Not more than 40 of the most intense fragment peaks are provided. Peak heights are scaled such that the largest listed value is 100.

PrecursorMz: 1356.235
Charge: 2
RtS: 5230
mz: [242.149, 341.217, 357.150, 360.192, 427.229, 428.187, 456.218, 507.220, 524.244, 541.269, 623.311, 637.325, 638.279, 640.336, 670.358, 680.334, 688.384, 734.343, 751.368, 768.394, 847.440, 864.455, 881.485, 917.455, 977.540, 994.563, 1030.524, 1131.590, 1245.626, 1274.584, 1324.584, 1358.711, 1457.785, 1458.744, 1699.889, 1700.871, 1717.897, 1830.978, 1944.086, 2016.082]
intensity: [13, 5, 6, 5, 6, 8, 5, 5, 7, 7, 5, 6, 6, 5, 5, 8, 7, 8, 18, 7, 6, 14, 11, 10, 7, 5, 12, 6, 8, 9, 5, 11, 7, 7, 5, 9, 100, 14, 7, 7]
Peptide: LQVNNQALIPYVLNTLNDEDLALK
ID confidence: 99%
PTMs: none
Calculated mass: 2710.4541 Da
Matched intensity: 73%
Bonds covered: 11 of 23
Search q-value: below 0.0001
Source protein: Clathrin heavy chain linker core motif domain-containing protein (PTTT1_LOCUS16091, A0A8J9S407)
Measured neutral mass: 2710.455 Da
Marked peaks: 242.149 is b2, 341.217 is b3, 357.150 is int(NNQ), 360.192 is int(PYV), 427.229 is int(NQAL), 428.187 is int(NNQA), 456.218 is int(QVNN), 680.334 is b6-NH3, 688.384 is y6, 751.368 is b7-NH3, 768.394 is b7, 864.455 is b8-NH3, 881.485 is b8, 917.455 is y8, 977.540 is b9-NH3, 994.563 is b9, 1131.590 is y10, 1245.626 is y11, 1358.711 is y12, 1457.785 is y13, 1699.889 is y15-H2O, 1700.871 is y15-NH3, 1717.897 is y15, 1830.978 is y16

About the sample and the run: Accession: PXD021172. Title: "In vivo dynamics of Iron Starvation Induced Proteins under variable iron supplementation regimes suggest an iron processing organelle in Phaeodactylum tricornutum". In terms of species, the sample is from Phaeodactylum tricornutum. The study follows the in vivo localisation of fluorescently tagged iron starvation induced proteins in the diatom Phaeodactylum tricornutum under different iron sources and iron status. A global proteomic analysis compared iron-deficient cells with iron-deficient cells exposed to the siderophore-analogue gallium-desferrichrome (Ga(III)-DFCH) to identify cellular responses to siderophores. The peptides result from digestion with trypsin. The instrument used was Q Exactive Plus.